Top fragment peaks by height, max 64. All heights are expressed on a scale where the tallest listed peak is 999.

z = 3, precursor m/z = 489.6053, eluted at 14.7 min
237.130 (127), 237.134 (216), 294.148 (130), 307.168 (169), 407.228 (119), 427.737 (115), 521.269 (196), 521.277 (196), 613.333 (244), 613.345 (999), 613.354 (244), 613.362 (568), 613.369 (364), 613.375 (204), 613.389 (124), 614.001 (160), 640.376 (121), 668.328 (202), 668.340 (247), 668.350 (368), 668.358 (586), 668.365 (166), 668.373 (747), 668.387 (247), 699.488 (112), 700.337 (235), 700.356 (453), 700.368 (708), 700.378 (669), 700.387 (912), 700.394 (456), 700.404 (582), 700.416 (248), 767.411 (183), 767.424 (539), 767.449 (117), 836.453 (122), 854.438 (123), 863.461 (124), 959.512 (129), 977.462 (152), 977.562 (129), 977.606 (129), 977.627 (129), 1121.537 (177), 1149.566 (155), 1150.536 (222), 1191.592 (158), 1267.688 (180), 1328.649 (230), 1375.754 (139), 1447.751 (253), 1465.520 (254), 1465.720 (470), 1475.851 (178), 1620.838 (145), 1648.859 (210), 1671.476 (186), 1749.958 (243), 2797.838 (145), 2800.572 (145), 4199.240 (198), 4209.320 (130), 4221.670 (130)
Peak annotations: 613.345 = y5+, 307.168 = y5++, 700.378 = y6+, 237.134 = b2+, 294.148 = b3+, 407.228 = b4+, 521.277 = b5+, 668.350 = b6+, 767.424 = b7+, 854.438 = b8+, 427.737 = b8++, 836.453 = b8-H2O+
Proposed peptides:
#1 VHGINFVSPVRNQ [0.99]
Theoretical neutral mass: 1465.7790 Da | Precursor error: +10.3 ppm | Backbone bonds with an ion: 7 of 12 | Protein: Dipeptidyl peptidase 1 (CTSC, P53634) | Species: Homo sapiens | Order not fixed by the main ion series: V1-H2, P9-Q13

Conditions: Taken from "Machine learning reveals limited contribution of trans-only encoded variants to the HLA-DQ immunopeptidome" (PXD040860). This one is from Homo sapiens. Conditions of this sample: run type: fraction series; strain: IHW09075; material: HLA-homozygous B lymphoblastoid cells; medium: RPMI with 15% fetal bovine serum and sodium pyruvate; extract: HLA-DQ-bound peptides (SPVL3 antibody affinity eluate); fraction: RP-HPLC fraction 20. The experiment did not involve protease digestion of the sample. Instrument of acquisition: TripleTOF 5600.